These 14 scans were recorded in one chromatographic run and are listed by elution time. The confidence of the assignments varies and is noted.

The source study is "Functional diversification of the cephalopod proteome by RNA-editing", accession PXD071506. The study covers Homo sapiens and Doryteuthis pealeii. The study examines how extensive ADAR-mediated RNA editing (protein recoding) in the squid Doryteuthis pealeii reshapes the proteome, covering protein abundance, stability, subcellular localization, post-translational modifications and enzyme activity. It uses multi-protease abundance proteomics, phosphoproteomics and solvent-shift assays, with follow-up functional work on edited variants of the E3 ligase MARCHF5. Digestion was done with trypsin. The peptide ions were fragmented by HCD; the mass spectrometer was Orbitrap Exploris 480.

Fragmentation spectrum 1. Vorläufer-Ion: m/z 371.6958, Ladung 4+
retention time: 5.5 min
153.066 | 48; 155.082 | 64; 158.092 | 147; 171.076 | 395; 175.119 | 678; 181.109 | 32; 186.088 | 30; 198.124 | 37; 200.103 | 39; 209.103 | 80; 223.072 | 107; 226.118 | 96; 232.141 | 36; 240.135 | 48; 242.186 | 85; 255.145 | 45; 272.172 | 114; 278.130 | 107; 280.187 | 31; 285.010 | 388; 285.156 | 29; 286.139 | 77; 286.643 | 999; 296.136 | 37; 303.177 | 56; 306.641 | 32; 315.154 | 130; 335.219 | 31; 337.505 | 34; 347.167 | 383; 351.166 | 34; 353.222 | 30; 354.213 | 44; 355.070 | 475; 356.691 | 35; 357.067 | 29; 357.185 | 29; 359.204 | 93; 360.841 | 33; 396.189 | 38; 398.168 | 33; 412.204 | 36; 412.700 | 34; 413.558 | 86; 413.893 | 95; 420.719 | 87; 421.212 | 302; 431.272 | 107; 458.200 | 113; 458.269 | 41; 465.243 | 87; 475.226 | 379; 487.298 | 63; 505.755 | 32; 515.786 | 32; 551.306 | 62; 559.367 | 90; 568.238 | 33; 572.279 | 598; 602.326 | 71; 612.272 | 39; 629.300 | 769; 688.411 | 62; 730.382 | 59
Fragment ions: 158.09 y1-NH3; 175.12 y1; 280.19 y4 2+; 303.18 y2; 413.56 y10 3+; 413.89 y10 3+ 13C; 431.27 y3; 458.27 y7 2+; 515.79 y8 2+; 551.31 y9 2+; 559.37 y4; 688.41 y5
Hits:
1) SSAHAN[Deamidated]NLEKKQR [0.80]
2) SSAHANN[Deamidated]LEKKQR [0.15]
Too few site-determining ions to place the modification firmly.

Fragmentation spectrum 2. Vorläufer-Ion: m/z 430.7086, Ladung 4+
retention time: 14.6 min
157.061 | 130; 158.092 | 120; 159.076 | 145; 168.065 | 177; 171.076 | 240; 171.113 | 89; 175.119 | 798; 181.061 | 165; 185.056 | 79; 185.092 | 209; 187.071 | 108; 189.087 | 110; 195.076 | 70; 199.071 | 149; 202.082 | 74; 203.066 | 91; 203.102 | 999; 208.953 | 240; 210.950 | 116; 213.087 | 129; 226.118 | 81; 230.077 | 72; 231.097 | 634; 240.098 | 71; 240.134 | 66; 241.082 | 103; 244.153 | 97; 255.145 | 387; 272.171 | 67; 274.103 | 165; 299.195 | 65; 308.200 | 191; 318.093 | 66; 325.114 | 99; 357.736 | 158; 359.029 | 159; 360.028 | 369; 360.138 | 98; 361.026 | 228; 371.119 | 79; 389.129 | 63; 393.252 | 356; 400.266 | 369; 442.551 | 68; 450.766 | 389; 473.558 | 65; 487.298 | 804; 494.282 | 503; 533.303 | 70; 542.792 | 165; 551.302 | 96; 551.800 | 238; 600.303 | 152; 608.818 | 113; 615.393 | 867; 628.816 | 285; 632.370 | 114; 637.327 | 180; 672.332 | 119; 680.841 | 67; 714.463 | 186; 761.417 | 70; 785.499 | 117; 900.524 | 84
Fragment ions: 158.09 y1-NH3; 159.08 int. DA-CO; 171.11 int. AV; 175.12 y1; 185.06 int. N[Deamidated]S-H2O; 185.09 int. SP; 187.07 int. DA; 202.08 int. NN[Deamidated]-CO; 203.07 int. N[Deamidated]S; 203.10 a2; 213.09 b2-H2O; 230.08 int. NN[Deamidated]; 231.10 b2; 244.15 y4 2+; 274.10 int. ESG; 299.20 y5-H2O 2+; 308.20 y5 2+; 318.09 int. N[Deamidated]SD; 357.74 y6 2+; 360.14 b3; 389.13 int. N[Deamidated]SDA; 393.25 y7 2+; 400.27 y3; 450.77 y8 2+; 487.30 y4; 494.28 y9 2+; 542.79 y10-H2O 2+; 551.80 y10 2+; 600.30 y11-NH3 2+; 608.82 y11 2+; 615.39 y5; 628.82 y12-NH3 2+; 637.33 y12 2+; 672.33 y13-NH3 2+; 680.84 y13 2+; 714.46 y6; 785.50 y7; 900.52 y8
Hits:
1) TEESGNN[Deamidated]SDAVKSPKR [0.55]
2) TEESGN[Deamidated]NSDAVKSPKR [0.45]
Too few site-determining ions to place the modification firmly.

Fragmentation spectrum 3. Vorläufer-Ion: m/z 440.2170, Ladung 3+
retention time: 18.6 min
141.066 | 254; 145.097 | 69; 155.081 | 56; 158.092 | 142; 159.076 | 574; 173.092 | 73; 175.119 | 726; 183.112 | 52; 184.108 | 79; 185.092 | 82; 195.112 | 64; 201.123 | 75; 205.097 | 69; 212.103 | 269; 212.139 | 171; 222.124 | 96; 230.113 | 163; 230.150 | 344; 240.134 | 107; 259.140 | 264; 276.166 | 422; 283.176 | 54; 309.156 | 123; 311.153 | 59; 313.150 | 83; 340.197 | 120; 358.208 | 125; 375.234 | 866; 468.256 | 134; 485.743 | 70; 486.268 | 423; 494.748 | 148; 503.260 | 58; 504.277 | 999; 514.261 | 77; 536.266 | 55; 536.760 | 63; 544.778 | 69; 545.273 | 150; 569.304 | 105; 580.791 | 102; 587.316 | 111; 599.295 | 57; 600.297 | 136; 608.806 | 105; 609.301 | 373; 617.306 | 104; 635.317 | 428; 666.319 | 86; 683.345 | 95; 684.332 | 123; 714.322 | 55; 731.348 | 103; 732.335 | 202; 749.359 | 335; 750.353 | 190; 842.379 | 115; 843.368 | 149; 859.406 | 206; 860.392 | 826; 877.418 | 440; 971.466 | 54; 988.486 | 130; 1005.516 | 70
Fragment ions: nothing assigned
Hits: no reliable match

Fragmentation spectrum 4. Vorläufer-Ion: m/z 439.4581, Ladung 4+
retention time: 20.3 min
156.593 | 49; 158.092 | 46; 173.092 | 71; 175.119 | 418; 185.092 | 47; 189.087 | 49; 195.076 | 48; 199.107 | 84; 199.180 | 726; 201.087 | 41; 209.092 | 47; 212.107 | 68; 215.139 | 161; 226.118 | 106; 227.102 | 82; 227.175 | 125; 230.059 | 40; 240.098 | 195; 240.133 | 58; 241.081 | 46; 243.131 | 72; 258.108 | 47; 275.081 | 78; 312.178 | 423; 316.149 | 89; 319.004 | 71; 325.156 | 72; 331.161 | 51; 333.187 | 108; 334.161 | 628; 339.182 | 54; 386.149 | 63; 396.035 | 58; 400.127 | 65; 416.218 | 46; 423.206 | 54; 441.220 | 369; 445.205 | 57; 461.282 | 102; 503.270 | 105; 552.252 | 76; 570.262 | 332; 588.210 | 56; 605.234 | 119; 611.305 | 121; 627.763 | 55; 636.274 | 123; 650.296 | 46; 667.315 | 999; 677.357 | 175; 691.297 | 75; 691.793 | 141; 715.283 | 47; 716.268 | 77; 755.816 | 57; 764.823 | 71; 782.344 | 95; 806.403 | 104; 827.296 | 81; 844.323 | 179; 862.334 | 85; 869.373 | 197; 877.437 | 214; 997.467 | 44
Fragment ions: 158.09 y1-NH3; 175.12 y1; 185.09 b2; 333.19 y3; 339.18 y6 2+; 461.28 y4; 677.36 y6; 806.40 y7; 877.44 y8
Hits:
1) SPVPS[Phospho]EKAAESEKSAR isolated at M+2 [0.45]
2) S[Phospho]PVPSEKAAESEKSAR isolated at M+2 [0.30]
Too few site-determining ions to place the modification firmly.

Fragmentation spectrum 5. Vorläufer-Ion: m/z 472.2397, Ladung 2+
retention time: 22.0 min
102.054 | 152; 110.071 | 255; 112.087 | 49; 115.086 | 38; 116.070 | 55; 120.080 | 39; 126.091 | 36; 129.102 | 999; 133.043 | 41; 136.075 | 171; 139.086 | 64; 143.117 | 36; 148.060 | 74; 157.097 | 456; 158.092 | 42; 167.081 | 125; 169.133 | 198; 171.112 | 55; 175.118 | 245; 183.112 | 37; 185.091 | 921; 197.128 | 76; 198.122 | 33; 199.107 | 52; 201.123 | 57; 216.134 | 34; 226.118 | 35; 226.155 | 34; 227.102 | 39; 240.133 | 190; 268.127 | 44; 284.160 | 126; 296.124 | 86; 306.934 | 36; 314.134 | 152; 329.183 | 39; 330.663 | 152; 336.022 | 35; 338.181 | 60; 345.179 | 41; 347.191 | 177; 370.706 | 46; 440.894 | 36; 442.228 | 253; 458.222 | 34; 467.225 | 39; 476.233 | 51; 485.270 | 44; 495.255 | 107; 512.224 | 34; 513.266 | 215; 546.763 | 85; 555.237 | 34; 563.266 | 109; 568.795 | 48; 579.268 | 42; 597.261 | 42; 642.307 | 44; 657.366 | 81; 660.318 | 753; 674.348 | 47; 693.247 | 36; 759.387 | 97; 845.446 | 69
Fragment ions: 102.05 immonium E; 148.06 y1; 157.10 a2; 167.08 b2-H2O; 169.13 int. PV-CO; 185.09 b2; 197.13 int. PV; 284.16 b3; 296.12 int. PSE-H2O; 314.13 int. PSE; 329.18 y3-H2O; 330.66 y6 2+; 345.18 int. SEK; 347.19 y3; 442.23 int. PSEK; 458.22 y4-H2O; 476.23 y4; 513.27 int. PSEKA; 563.27 y5; 642.31 y6-H2O; 660.32 y6; 759.39 y7
Hits:
1) SPVPSEKAE [0.99]

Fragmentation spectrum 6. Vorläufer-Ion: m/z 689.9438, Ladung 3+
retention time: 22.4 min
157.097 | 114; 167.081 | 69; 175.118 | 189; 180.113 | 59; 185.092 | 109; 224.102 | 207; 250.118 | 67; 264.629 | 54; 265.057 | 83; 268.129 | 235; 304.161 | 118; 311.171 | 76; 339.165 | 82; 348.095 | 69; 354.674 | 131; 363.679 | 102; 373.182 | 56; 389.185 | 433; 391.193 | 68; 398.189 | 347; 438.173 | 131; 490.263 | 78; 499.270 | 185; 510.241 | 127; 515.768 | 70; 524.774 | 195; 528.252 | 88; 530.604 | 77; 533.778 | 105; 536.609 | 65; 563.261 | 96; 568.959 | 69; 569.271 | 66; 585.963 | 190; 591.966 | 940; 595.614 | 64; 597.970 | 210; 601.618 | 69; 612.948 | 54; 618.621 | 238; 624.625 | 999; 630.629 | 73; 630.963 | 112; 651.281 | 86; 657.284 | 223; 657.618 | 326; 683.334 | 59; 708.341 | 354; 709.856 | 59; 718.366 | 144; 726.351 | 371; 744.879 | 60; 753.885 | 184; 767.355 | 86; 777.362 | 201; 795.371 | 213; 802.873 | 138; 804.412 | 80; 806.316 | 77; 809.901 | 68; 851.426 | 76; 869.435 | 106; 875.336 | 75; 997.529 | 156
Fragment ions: 167.08 b2-H3PO4; 175.12 y1; 264.63 y4 2+; 265.06 b2; 268.13 b3-H3PO4; 304.16 y2; 339.17 b4-H3PO4; 348.10 b3-H2O; 354.67 y6-H3PO4 2+; 373.18 y3-H2O; 391.19 y3; 438.17 y7-H3PO4 2+; 499.27 b10-H3PO4 2+; 510.24 y4-H2O; 528.25 y4; 657.28 prec-H3PO4 3+; 657.62 prec-H3PO4 3+ 13C; 683.33 b7-H3PO4; 708.34 y6-H3PO4; 767.36 y13-H3PO4 2+; 802.87 y14-H3PO4 2+; 806.32 y6; 869.44 b9-H3PO4; 875.34 y7-H3PO4; 997.53 b10-H3PO4
Hits:
1) S[Phospho]PTASEKSVKS[Phospho]PT[Phospho]HSER [0.60]
2) S[Phospho]PTASEKSVKS[Phospho]PTHS[Phospho]ER [0.15]
3) S[Phospho]PTASEKS[Phospho]VKS[Phospho]PTHSER [0.10]
Too few site-determining ions to place the modification firmly.

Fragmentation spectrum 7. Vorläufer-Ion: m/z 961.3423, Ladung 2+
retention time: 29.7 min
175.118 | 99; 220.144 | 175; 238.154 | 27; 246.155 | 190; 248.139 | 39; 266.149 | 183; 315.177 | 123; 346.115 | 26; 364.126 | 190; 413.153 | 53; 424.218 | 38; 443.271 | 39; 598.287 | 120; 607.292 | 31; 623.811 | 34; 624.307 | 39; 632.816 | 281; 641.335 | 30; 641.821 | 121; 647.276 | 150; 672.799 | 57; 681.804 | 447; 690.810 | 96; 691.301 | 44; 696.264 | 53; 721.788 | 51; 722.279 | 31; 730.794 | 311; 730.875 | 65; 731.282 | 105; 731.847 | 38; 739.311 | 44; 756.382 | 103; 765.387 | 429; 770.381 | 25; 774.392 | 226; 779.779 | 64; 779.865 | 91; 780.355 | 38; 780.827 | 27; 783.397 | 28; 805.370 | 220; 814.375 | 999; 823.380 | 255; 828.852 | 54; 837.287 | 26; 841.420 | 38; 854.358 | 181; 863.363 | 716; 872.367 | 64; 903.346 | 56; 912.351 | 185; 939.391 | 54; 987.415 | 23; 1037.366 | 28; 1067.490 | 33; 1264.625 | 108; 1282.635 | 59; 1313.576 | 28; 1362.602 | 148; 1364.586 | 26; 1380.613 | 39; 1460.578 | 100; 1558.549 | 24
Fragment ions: 175.12 y1; 246.16 y2; 266.15 b3-H3PO4; 315.18 y3-H3PO4; 346.12 b3-H2O; 364.13 b3; 413.15 y3; 443.27 y4-H3PO4; 730.79 y12-H3PO4 2+; 739.31 y6-H3PO4; 779.78 y12 2+; 828.85 y14-H3PO4 2+; 837.29 y6; 912.35 prec-H3PO4 2+; 939.39 y8-H3PO4; 987.42 b9-H3PO4; 1037.37 y8; 1067.49 y9-H3PO4; 1460.58 y12-H3PO4; 1558.55 y12
Hits:
1) S[Phospho]PVPS[Phospho]EKAES[Phospho]EKS[Phospho]AR [0.99]

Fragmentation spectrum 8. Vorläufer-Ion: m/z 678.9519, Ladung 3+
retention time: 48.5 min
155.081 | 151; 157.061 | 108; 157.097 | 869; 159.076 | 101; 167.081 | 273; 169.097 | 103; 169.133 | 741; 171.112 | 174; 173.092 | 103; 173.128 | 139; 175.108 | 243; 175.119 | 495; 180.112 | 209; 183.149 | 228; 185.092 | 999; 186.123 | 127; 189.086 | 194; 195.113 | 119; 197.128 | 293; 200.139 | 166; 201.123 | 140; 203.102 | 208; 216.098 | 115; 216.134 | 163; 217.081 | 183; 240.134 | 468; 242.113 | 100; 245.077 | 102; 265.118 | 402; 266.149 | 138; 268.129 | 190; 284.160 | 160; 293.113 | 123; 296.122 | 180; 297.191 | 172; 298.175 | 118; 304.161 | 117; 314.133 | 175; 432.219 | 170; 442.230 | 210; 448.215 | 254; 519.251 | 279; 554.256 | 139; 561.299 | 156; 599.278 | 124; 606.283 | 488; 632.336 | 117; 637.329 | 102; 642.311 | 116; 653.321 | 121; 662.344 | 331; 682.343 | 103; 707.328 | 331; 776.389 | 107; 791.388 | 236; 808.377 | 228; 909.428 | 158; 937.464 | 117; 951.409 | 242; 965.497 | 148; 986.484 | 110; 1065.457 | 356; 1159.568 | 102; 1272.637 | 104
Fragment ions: 155.08 b2; 175.12 y1; 242.11 b3; 304.16 y2; 432.22 y3; 519.25 y4; 606.28 y5; 707.33 y6; 808.38 y7; 909.43 y8
Hits:
1) PGSS[Phospho]DEGITTTTTTSSQER [0.45]
2) PGSSDEGIT[Phospho]TTTTTSSQER [0.25]
3) PGSSDEGITT[Phospho]TTTTSSQER [0.10]
4) PGSSDEGITTT[Phospho]TTTSSQER [0.05]
Too few site-determining ions to place the modification firmly.

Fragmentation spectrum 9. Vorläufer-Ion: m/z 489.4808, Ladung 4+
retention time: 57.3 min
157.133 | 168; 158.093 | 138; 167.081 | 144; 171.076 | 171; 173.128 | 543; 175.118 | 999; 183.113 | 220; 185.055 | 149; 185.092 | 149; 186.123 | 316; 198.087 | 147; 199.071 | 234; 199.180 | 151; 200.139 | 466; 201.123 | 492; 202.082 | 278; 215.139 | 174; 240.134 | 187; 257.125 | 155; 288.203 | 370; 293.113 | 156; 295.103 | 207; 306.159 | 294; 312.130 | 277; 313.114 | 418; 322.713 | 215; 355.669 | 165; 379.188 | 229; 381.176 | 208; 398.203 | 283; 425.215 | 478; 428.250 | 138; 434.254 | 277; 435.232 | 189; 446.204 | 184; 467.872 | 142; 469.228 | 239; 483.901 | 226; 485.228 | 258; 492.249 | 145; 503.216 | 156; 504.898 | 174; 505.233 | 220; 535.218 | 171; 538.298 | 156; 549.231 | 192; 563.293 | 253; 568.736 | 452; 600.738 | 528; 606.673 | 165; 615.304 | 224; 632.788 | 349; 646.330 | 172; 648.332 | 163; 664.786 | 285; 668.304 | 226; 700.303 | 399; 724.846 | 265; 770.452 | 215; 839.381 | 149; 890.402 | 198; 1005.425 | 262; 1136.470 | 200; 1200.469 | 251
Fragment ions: 158.09 y1-NH3; 175.12 y1; 198.09 b2-H2O; 199.07 b2-NH3; 306.16 y2; 312.13 b3-H2O; 313.11 b3-NH3; 355.67 y5 2+; 425.22 b4-H2O; 428.25 int. SNIL; 434.25 y3; 435.23 b8-NH3 2+; 446.20 int. AKMN[Deamidated]; 485.23 prec-NH3 4+; 492.25 b9-H2O 2+; 503.22 y8-CH4SO 2+; 504.90 y12 3+; 505.23 y12 3+ 13C; 535.22 y8 2+; 538.30 b5-H2O; 563.29 y4; 568.74 y9-CH4SO 2+; 600.74 y9 2+; 632.79 y10-CH4SO 2+; 646.33 y5-CH4SO; 664.79 y10 2+; 668.30 y11-CH4SO 2+; 700.30 y11 2+; 839.38 y6; 890.40 y7-CH4SO; 1005.43 y8-CH4SO; 1136.47 y9-CH4SO; 1200.47 y9
Hits:
1) QSNILAKMN[Deamidated]DEM[Oxidation]EKMR [0.95]

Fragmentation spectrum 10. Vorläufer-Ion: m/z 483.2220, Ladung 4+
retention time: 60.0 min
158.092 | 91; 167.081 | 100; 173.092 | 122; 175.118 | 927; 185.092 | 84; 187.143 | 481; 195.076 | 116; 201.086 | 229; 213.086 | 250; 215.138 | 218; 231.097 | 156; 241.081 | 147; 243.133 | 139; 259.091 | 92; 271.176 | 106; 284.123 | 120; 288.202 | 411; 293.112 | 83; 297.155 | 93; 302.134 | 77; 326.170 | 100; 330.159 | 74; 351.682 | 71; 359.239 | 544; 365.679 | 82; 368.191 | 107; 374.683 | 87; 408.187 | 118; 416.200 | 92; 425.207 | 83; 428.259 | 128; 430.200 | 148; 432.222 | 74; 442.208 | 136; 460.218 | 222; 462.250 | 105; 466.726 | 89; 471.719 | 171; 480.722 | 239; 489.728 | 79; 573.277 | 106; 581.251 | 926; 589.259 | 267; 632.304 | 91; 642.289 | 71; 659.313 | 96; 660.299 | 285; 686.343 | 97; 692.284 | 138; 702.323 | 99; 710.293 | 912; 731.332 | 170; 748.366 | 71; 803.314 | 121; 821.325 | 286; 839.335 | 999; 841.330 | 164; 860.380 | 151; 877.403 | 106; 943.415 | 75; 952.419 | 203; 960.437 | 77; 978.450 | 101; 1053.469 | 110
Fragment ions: 158.09 a2; 173.09 int. EA-CO; 175.12 y1; 187.14 int. TL-CO; 201.09 int. EA; 213.09 int. ET-H2O; 215.14 int. TL; 231.10 int. ET; 241.08 int. EE-H2O; 243.13 int. LE; 259.09 int. EE; 271.18 y2-NH3; 284.12 int. AET-H2O; 288.20 y2; 293.11 int. YE; 297.16 b3-NH3; 302.13 int. AET; 330.16 b6-H2O 2+; 359.24 y3; 365.68 b7-H2O 2+; 374.68 b7 2+; 430.20 b8-H2O 2+; 460.22 b4-NH3; 480.72 b9-H2O 2+; 489.73 b9 2+; 581.25 y4; 589.26 b5-NH3; 659.31 b6-H2O; 660.30 b6-NH3; 692.28 y5-H2O; 710.29 y5; 731.33 b7-NH3; 748.37 b7; 821.33 y6-H2O; 839.34 y6; 860.38 b8-NH3; 877.40 b8; 952.42 y7; 960.44 b9-H2O; 978.45 b9; 1053.47 y8
Hits:
1) QGKYEAAETLEEC[Cysteinyl]ALR [0.90]

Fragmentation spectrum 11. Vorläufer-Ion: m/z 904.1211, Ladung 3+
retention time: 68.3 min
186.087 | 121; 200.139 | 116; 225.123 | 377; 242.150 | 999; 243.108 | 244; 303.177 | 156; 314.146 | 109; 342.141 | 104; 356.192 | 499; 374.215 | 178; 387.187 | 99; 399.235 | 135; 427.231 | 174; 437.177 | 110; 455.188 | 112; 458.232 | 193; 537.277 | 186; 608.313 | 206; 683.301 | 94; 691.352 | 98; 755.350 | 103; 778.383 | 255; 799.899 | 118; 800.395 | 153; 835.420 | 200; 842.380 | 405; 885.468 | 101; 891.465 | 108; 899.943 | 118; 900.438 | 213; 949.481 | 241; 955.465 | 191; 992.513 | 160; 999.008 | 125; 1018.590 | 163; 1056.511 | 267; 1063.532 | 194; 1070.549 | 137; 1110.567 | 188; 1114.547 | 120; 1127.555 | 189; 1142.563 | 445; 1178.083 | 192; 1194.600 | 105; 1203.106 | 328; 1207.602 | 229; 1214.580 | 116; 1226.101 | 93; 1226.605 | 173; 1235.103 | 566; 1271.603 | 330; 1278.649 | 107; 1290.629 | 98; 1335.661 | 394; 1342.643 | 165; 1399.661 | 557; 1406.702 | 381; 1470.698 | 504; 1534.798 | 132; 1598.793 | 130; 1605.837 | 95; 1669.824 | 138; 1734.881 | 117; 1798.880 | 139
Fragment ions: nothing assigned
Hits: no peptide assigned

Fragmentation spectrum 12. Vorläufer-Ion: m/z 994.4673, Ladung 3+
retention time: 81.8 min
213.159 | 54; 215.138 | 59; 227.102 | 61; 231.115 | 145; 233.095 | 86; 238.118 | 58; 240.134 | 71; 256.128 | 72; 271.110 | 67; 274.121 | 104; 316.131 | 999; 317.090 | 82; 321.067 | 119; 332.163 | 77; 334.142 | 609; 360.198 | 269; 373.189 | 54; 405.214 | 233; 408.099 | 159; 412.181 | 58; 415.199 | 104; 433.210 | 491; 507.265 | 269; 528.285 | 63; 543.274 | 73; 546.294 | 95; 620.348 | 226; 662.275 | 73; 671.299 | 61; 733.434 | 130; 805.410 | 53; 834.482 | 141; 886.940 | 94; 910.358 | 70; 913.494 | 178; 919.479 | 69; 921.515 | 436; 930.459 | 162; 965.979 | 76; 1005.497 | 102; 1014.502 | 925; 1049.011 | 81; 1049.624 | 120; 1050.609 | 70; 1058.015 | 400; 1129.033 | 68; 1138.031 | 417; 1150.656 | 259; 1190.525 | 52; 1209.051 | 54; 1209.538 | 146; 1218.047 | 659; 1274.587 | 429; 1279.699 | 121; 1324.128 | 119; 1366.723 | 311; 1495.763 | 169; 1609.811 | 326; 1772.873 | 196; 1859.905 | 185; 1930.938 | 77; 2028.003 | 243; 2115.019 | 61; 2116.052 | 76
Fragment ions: 213.16 int. VI; 215.14 int. TL; 231.12 int. MV; 233.10 int. TM; 238.12 int. SPA-H2O; 256.13 int. SPA; 274.12 int. IC[Carbamidomethyl]; 316.13 b3-H2O; 321.07 int. C[Carbamidomethyl]C[Carbamidomethyl]; 332.16 int. TMV; 334.14 b3; 360.20 y3; 373.19 int. VIC[Carbamidomethyl]; 405.21 a4; 408.10 int. C[Carbamidomethyl]C[Carbamidomethyl]S; 415.20 b4-H2O; 433.21 b4; 507.27 y4; 528.29 b5-H2O; 546.29 b5; 620.35 y5; 662.28 int. PASYNE; 733.43 y6; 805.41 y14 2+; 834.48 y7; 886.94 y15 2+; 921.52 y8; 930.46 y16 2+; 965.98 y17 2+; 1005.50 y18-H2O 2+; 1014.50 y18 2+; 1049.01 y19-H2O 2+; 1058.02 y19 2+; 1129.03 y20-H2O 2+; 1138.03 y20 2+; 1150.66 y10; 1209.05 y21-H2O 2+; 1209.54 y21-NH3 2+; 1218.05 y21 2+; 1274.59 y22 2+; 1279.70 y11; 1324.13 y23 2+; 1366.72 y12; 1495.76 y13; 1609.81 y14; 1772.87 y15; 1859.91 y16; 1930.94 y17; 2028.00 y18; 2115.02 y19
Hits:
1) TTMVIC[Carbamidomethyl]C[Carbamidomethyl]SPASYNESETKSTLLFGQR isolated at M+1 [0.99]

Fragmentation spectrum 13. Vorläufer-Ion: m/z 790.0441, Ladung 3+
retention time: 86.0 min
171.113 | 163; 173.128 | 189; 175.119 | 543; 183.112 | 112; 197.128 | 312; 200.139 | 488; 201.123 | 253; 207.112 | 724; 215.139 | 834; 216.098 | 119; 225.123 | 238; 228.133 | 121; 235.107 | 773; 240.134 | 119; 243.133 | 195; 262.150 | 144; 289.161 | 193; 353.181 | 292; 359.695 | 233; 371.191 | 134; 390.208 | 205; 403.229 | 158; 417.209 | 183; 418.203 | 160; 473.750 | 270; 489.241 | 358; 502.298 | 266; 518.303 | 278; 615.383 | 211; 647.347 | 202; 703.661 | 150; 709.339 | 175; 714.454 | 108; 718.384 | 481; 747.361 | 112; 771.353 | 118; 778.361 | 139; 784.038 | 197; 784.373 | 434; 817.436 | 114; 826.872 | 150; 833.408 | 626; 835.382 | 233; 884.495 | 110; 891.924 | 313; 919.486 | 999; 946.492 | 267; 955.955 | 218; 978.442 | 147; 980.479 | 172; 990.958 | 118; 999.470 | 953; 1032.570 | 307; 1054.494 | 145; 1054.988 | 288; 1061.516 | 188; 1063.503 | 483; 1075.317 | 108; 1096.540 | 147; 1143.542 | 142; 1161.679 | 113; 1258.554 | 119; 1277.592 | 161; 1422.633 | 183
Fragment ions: 173.13 int. LS-CO; 175.12 y1; 183.11 int. LS-H2O; 201.12 int. LS; 215.14 a2; 216.10 int. QS; 225.12 b2-H2O; 243.13 b2; 262.15 y2; 353.18 b3-H2O; 359.70 y6 2+; 371.19 b3; 390.21 y3; 417.21 y7 2+; 473.75 y8 2+; 518.30 y4; 647.35 y5; 709.34 y18 3+; 718.38 y6; 771.35 y13 2+; 784.04 prec-H2O 3+; 784.37 prec-NH3 3+; 826.87 y14-NH3 2+; 833.41 y7; 835.38 y14 2+; 891.92 y15 2+; 946.49 y8; 955.96 y16 2+; 978.44 b8; 990.96 y17-NH3 2+; 999.47 y17 2+; 1054.49 y18-H2O 2+; 1054.99 y18-NH3 2+; 1061.52 y9; 1063.50 y18 2+; 1277.59 y11; 1422.63 b12
Hits:
1) ELQSQIQELSEDLDAEKQSR, carrying a sodium ion in place of a proton (+21.982 Da) at an undetermined site [0.90]

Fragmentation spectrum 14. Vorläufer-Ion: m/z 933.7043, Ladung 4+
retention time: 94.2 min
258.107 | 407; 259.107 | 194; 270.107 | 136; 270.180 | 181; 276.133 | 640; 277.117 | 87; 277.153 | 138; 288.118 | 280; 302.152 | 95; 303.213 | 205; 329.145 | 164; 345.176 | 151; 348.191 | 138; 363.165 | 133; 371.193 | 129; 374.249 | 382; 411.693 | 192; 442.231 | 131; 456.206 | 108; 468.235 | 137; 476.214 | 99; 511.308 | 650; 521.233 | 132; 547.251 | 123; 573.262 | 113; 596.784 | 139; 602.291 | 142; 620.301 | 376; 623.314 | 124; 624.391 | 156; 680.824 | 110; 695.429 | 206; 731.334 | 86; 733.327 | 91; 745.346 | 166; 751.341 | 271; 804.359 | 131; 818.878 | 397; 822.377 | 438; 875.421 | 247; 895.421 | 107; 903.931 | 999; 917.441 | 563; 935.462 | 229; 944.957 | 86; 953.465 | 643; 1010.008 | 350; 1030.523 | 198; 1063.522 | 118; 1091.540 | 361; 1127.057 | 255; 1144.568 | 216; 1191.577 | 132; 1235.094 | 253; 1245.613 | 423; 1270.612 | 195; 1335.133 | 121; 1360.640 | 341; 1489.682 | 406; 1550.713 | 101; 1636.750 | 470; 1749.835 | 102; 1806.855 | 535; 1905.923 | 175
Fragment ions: 258.11 int. QE; 259.11 b2-NH3; 270.11 int. EAS-H2O; 270.18 int. LVG; 276.13 b2; 277.12 int. FE; 277.15 int. YL; 288.12 int. EAS; 302.15 int. AVM; 303.21 y2; 329.15 int. QEA; 345.18 int. SSAV; 348.19 int. AYL; 363.17 b3; 371.19 int. LQE; 374.25 y3; 442.23 int. ALQE; 511.31 y4; 521.23 b5; 602.29 b6-H2O; 620.30 b6; 623.31 y10 2+; 624.39 y5; 680.82 y11 2+; 695.43 y6; 733.33 b7-H2O; 745.35 y12 2+; 751.34 b7; 818.88 y13 2+; 822.38 b8; 875.42 y14 2+; 895.42 y15-NH3 2+; 903.93 y15 2+; 917.44 y7; 935.46 b9; 944.96 y16-NH3 2+; 953.47 y16 2+; 1010.01 y17 2+; 1030.52 y8; 1063.52 b10; 1091.54 y18 2+; 1127.06 y19 2+; 1144.57 y9; 1191.58 y20 2+; 1235.09 y21 2+; 1245.61 y10; 1270.61 y22 2+; 1335.13 y23 2+; 1360.64 y11; 1489.68 y12; 1550.71 b15; 1636.75 y13; 1749.84 y14; 1806.86 y15; 1905.92 y16
Hits:
1) FQSSAVMALQEASEAYLVGLFEDTNLC[Cysteinyl]AIHAKR [0.90]